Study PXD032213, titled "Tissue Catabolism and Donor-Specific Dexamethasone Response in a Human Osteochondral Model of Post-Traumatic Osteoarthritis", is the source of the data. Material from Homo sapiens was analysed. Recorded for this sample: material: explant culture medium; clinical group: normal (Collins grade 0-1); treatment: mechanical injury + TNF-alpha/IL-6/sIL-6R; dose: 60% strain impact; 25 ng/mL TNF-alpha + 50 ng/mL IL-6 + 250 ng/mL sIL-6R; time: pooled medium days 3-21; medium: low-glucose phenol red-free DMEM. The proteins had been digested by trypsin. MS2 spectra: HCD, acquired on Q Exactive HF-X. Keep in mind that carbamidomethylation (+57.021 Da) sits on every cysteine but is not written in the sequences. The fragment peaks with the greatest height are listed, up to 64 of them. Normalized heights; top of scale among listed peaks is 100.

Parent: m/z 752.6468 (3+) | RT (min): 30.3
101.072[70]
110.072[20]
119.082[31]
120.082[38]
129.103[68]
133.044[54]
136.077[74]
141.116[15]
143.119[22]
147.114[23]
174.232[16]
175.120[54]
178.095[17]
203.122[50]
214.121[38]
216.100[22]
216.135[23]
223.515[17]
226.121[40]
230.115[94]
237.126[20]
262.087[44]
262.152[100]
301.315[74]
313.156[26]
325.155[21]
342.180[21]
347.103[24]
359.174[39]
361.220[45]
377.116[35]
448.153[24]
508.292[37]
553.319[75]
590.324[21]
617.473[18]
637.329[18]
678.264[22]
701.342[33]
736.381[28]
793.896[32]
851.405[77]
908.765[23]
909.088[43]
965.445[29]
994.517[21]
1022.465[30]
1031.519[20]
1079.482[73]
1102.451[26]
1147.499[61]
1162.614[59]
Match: TCDAFTYTGCGGNDNNFVSR (very strong)
Precursor mass error: +7.9 ppm
Share of listed intensity explained: 39%
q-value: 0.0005
Taxon: Homo sapiens
Measured neutral mass: 2254.919 Da
Order taken from the database: T1-C2, F5-C10
Peaks accounted for: [(120.082, "immonium F"), (133.044, "immonium C(cam)"), (136.077, "immonium Y"), (175.120, "y1+"), (262.087, "b2+"), (262.152, "y2+"), (347.103, "int(CDA)"), (361.220, "y3+"), (377.116, "b3+"), (448.153, "b4+"), (508.292, "y4+"), (678.264, "b6-H2O+"), (736.381, "y6+"), (851.405, "y7+"), (965.445, "y8+"), (1022.465, "y9+"), (1079.482, "y10+")]